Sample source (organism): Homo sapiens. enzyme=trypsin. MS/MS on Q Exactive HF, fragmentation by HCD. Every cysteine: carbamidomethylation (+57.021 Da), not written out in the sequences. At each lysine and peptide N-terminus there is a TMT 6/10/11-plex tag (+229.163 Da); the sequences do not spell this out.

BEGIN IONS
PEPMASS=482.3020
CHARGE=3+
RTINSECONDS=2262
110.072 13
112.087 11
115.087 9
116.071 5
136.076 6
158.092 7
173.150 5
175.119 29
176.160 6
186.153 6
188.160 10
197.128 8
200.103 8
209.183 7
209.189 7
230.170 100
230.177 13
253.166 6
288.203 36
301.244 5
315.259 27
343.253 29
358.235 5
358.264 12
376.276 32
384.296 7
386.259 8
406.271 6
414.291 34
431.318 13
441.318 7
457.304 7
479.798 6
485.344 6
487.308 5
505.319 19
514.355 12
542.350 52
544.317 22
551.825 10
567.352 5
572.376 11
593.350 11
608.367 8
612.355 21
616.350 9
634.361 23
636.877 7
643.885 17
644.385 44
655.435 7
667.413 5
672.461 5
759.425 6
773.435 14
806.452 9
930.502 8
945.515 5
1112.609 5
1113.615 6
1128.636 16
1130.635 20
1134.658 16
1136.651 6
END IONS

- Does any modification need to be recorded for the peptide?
  No, none.

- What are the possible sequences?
  LAQIREEK
Estimated probability: 0.99

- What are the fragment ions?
  immonium R-17 (112.087), intact tag (230.170), y2(2+) (253.166), a1 (315.259), b1 (343.253), y1-18 (358.264), y1 (376.276), b5(2+) (406.271), b2 (414.291), y2-18 (487.308), y2 (505.319), a3 (514.355), b3 (542.350), y7(2+) (551.825), y3-18 (616.350), y3 (634.361), b4 (655.435), y4-17 (773.435)

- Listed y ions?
  y1, y2, y3 and y7.

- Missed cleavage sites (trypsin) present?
  The number of missed sites is 1: after R5.